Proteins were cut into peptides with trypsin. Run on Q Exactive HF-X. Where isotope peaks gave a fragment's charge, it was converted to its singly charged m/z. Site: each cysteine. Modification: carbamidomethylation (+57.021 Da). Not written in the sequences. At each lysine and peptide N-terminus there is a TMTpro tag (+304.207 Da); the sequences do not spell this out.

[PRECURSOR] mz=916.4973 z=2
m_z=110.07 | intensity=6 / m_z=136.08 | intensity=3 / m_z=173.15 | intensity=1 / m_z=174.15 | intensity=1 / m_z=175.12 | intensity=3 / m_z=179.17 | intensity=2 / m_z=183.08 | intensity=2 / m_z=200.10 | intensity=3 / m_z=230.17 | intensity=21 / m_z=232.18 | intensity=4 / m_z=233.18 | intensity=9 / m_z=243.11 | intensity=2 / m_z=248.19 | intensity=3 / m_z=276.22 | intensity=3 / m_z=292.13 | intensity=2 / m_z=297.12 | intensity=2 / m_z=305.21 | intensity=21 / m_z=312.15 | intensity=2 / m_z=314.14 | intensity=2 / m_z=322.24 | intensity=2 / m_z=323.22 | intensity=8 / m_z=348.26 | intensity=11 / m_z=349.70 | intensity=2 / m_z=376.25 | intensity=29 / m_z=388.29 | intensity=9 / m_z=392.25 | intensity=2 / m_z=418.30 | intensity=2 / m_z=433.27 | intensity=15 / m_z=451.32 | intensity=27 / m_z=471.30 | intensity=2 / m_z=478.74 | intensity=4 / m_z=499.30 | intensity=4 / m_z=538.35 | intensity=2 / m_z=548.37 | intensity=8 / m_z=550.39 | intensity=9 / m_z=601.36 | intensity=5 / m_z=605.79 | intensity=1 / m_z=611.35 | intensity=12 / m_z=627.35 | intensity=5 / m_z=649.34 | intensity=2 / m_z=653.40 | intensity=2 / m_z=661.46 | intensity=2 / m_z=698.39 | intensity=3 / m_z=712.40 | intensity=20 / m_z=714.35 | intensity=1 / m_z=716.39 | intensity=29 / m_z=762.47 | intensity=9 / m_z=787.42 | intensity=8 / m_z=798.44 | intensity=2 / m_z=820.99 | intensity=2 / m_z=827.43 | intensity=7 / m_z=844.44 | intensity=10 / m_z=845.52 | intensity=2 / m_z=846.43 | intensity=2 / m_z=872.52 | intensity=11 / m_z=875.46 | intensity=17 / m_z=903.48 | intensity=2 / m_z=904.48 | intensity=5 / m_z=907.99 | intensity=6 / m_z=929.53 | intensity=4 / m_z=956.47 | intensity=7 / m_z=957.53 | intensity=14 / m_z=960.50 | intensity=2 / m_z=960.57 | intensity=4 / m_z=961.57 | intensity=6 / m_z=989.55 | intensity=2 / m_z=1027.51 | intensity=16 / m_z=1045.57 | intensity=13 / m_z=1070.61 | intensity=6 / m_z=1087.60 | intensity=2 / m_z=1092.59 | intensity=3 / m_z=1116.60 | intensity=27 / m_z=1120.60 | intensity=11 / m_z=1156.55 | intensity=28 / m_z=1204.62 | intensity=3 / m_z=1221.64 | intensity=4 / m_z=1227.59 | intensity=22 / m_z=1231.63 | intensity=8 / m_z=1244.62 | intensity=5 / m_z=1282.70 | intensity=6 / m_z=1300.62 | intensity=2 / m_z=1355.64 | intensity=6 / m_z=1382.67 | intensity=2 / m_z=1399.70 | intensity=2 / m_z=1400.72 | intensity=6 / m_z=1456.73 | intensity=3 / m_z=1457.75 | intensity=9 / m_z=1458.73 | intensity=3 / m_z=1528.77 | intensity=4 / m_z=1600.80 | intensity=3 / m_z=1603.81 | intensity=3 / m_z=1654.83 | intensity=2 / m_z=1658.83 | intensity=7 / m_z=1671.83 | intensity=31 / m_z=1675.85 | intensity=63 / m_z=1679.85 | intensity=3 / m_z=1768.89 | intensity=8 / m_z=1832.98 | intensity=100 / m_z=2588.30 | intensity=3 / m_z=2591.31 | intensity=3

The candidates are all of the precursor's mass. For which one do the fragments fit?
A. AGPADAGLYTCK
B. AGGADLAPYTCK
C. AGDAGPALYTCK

A (AGPADAGLYTCK). b and y ion matches: 17 for A, 11 for B and 12 for C.

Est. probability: 99%
Fragment assignments: 451.32 -> y1 | 611.35 -> y2 | 712.40 -> y3 | 875.46 -> y4 | 1045.57 -> y6 | 1116.60 -> y7 | 1231.63 -> y8 | 1456.73 -> y11 | 376.25 -> b1 | 433.27 -> b2 | 601.36 -> b4 | 716.39 -> b5 | 787.42 -> b6 | 844.44 -> b7 | 957.53 -> b8 | 1120.60 -> b9 | 1221.64 -> b10 | 348.26 -> a1 | 929.53 -> a8 | 1092.59 -> a9 | 907.99 -> p-NH3^2 | 136.08 -> Imm-Y | 305.21 -> cleaved tag